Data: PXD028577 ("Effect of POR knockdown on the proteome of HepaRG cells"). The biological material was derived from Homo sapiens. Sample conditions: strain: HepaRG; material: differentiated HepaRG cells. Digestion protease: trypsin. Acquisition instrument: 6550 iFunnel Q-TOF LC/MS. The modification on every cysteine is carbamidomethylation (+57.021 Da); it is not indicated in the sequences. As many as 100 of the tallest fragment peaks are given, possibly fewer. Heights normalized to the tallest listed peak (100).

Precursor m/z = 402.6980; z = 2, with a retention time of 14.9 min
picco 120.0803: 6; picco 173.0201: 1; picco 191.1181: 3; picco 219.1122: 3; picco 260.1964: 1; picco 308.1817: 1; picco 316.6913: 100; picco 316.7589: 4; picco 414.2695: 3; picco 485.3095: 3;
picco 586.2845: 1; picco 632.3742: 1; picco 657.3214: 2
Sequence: EPTCGLK
ID confidence: 0.60
Close rivals: none found
Peak identities: [(260.1964, "y2")]